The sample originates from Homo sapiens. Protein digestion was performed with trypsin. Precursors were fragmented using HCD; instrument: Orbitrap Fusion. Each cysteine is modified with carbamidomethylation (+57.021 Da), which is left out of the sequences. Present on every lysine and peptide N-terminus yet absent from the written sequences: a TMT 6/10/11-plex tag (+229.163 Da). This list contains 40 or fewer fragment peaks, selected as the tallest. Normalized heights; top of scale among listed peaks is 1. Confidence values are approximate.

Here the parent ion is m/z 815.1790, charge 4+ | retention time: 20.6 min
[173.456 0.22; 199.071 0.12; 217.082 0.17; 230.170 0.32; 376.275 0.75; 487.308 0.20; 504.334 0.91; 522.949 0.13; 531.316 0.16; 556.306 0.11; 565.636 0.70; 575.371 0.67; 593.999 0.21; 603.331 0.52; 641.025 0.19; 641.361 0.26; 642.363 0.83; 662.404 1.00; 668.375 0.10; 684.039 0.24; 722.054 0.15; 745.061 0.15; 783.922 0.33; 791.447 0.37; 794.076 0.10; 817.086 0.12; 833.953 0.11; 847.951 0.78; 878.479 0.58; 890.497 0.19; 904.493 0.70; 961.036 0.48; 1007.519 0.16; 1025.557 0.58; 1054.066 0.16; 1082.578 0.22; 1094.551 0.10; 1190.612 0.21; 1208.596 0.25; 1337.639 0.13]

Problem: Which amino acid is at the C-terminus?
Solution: Lysine, symbol K.

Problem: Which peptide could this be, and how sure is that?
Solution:
  GMLHEEKPGEQILEGGSESESAQK (very high, 99%)

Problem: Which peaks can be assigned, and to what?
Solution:
662.404 y4
504.334 y2
642.363 b7^2
847.951 b11^2
376.275 y1
565.636 b11^3
904.493 b12^2
575.371 y3
878.479 y6
1025.557 b14^2
603.331 b12^3
961.036 b13^2
791.447 y5
783.922 b10^2
230.170 whole tag
641.361 b13^3 13C
1208.596 y10
684.039 b14^3
1082.578 b16^2
1190.612 b18^2
487.308 y2-NH3
641.025 b13^3
217.082 internal SE
531.316 b3
1054.066 b15^2
1007.519 y7
722.054 b16^3
522.949 b10^3
1337.639 y11
199.071 internal SE-H2O
794.076 b18^3
668.375 b4
1094.551 y8

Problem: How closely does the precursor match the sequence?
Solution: The deviation from the calculated m/z of 815.1786 is +0.5 ppm.

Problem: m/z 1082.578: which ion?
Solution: That peak, m/z 1082.578, is b16^2: the first 16 residues (GMLHEEKPGEQILEGG), charge 2+.

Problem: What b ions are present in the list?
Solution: b3, b4, b7, b10, b11, b12, b13, b14, b15, b16 and b18.